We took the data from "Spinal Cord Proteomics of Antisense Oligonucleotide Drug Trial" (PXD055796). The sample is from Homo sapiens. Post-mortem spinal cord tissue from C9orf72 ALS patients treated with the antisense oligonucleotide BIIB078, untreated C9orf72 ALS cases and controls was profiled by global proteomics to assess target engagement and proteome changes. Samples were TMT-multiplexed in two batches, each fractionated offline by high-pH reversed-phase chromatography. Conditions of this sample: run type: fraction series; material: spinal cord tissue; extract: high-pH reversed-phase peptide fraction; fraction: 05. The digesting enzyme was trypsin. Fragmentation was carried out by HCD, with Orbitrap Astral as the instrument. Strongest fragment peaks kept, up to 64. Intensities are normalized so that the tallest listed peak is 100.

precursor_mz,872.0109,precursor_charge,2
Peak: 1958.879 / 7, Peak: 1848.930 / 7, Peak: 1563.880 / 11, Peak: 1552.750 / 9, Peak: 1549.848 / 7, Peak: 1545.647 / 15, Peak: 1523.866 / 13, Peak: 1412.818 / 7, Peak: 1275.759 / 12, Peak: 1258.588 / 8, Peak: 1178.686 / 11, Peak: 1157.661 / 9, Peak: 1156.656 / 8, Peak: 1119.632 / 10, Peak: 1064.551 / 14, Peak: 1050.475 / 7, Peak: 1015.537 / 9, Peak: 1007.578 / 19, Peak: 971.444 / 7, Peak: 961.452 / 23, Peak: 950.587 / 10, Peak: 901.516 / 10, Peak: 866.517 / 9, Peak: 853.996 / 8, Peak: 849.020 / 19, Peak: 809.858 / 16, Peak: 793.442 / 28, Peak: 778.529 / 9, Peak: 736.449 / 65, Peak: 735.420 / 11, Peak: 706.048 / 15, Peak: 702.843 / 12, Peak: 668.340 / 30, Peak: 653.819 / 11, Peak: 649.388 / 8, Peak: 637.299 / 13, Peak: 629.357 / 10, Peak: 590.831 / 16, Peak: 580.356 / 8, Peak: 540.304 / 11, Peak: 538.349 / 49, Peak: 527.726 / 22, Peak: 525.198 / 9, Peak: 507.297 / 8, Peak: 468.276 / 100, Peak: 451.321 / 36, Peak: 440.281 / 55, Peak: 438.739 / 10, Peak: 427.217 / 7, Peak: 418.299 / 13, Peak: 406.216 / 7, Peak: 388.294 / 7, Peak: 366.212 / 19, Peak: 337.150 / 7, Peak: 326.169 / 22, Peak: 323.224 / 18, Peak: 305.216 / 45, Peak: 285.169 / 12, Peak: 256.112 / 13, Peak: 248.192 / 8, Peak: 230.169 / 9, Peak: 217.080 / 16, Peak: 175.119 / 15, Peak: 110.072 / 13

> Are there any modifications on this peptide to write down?
Yes, modified as follows: a TMTpro tag on the N-terminus and a TMTpro tag on K10.

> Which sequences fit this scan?
(tmtpro)-YPIDTLPTSK(tmtpro), probability 99%

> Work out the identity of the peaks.
  451.321 y1 +K(tmtpro)
  538.349 y2 +S
  736.449 y4 +PT
  950.587 y6 +TL
  1178.686 y8 +ID
  1275.759 y9 +P
  468.276 b1 +(tmtpro)-Y
  793.442 b4 +PID
  1007.578 b6 +TL
  440.281 a1
  326.169 int. PID
  427.217 int. PIDT
  540.304 int. PIDTL
  305.216 intact tag

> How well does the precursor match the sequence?
Calculated m/z: 872.0128; error: -2.2 ppm.

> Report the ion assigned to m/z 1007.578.
The signal at m/z 1007.578 corresponds to b6, namely the first 6 residues (YPIDTL), charge 1+.